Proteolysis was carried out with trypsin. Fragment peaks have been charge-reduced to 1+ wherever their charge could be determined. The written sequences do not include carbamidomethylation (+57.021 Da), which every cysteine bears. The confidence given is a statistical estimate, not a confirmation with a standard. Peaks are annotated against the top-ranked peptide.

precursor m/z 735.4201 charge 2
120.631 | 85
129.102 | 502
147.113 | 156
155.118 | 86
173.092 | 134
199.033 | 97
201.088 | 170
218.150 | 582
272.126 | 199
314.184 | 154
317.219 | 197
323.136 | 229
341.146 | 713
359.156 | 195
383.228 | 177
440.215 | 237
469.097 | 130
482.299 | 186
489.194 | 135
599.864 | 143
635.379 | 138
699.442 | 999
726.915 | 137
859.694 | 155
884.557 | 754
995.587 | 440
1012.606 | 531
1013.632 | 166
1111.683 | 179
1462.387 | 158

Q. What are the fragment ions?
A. 699.44 y7, 884.56 y9, 341.15 b4-18, 218.15 y2, 1012.61 y10, 129.10 y1-18, 995.59 y10-17, 440.22 b5-18, 272.13 b3, 317.22 y3, 359.16 b4, 482.30 int(PTAIV), 1111.68 y11, 383.23 int(PTAI), 201.09 b2, 147.11 y1, 314.18 int(QGK), 599.86 y12^2+, 635.38 y13^2+, 726.92 p-17^2+, 173.09 a2

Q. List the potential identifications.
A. EAASVQGKPTAIVAK [secure, 99%]

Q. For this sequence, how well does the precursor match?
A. Using the theoretical m/z of 735.4197, one obtains an error of +0.5 ppm.

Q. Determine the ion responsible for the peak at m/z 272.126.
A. m/z 272.126, ion b3, the first 3 residues (EAA), charge 1+.

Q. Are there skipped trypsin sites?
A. Zero.

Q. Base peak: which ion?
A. m/z 699.442 is assigned as y7, that is, the last 7 residues (PTAIVAK), charge 1+.